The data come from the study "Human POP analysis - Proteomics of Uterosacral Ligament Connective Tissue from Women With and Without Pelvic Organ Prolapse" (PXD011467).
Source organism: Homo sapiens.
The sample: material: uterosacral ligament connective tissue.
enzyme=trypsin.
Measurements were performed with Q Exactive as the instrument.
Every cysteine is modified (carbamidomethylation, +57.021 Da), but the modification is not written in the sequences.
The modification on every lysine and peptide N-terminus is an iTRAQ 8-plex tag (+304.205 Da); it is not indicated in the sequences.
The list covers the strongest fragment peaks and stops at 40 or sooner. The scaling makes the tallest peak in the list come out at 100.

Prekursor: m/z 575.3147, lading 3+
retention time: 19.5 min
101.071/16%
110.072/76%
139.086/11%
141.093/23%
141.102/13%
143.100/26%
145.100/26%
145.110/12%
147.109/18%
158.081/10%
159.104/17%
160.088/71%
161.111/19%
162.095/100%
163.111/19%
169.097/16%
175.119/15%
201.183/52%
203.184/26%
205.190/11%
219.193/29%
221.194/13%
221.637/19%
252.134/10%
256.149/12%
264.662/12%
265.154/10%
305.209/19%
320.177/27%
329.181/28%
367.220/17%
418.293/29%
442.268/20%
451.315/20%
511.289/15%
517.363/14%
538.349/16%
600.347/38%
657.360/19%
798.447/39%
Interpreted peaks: 175.119 is y1 +R; 600.347 is y5; 798.447 is y7 +PT; 442.268 is b1 +H; 221.637 is b1++; 265.154 is b2++ +S; 657.360 is b3 +Q; 329.181 is b3++; 511.289 is b2-H2O; 256.149 is b2-H2O++; 320.177 is b3-H2O++; 101.071 is imm Q; 110.072 is imm H; 305.209 is tag ion
Proposed peptide: HSQPATPTPLQSR, 99%
Modifications: only the fixed ones | Formula: C67[13C]7H122N23[15N]O23 | Calculated mass: 1722.9320 Da | Precursor error: -5.6 ppm | Share of listed intensity explained: 36% | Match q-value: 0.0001 | Protein match: PDZ and LIM domain protein 7 (PDLIM7, Q9NR12) | Protein's organism: Homo sapiens